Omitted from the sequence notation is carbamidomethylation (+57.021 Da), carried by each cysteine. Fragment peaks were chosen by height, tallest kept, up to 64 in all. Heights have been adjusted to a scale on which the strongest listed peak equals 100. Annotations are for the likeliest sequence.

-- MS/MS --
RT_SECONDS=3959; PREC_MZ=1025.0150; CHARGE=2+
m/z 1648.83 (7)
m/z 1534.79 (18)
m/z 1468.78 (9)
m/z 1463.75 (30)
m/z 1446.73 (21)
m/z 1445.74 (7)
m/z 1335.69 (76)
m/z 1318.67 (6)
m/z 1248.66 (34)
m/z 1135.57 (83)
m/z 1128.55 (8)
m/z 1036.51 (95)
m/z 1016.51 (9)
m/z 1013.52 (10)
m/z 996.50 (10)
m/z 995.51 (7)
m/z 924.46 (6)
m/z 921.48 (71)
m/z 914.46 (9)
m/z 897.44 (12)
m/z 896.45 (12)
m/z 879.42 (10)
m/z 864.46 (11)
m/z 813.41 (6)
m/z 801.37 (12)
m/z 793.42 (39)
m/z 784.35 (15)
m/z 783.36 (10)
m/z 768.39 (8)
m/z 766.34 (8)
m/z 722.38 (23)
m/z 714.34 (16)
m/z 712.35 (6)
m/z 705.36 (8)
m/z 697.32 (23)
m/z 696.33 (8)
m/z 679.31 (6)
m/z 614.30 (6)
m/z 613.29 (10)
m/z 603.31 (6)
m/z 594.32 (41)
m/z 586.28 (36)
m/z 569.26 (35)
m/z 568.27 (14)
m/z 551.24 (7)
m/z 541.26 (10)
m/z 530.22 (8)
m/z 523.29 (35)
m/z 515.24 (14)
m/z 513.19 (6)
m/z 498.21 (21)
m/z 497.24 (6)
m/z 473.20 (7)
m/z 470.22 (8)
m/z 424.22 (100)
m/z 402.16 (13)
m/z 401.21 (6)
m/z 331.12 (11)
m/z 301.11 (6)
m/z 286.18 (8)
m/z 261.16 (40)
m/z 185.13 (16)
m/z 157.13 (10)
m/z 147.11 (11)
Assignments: {"y3": 424.22, "y10": 1036.51, "y11": 1135.57, "y13": 1335.69, "y9": 921.48, "y5": 594.32, "y2": 261.16, "y7": 793.42, "b6": 586.28, "y4": 523.29, "b6-17": 569.26, "y12": 1248.66, "y14": 1463.75, "y6": 722.38, "b7-17": 697.32, "b5-17": 498.21, "y14-17": 1446.73, "y15": 1534.79, "b7": 714.34, "b2": 185.13, "b8-17": 784.35, "b5": 515.24, "b6-18": 568.27, "TDNA internal": 402.16, "b8": 801.37, "b9-18": 896.45, "b9-17": 897.44, "TDN internal": 331.12, "y1": 147.11, "y8": 864.46, "a2": 157.13, "b10": 1013.52, "b10-17": 996.50, "b8-18": 783.36, "b9": 914.46, "parent-17(2+)": 1016.51, "b11": 1128.55, "b7-18": 696.33, "y6-17": 705.36, "b3": 286.18, "b10-18": 995.51, "y14-18": 1445.74, "y16": 1648.83, "b5-18": 497.24, "y13-17": 1318.67, "b4": 401.21, "DNA internal": 301.11}
Proposed peptide: ALTDNAQSLVN[Deamidated]GAAQAVYNK
Match confidence: 99%
Formula: C87H141N25O32
Error: -1.0 ppm
Intensity explained: 90%
Backbone bonds with an ion: 18 of 19
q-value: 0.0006
Source protein: C-phycocyanin alpha subunit (cpcA, Q54715)

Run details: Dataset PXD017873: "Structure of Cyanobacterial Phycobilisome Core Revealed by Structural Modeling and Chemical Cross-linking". The sample was prepared from Synechocystis sp. PCC 6803 substr. GT-S. Protein digestion was performed with trypsin. The data come from Q Exactive HF.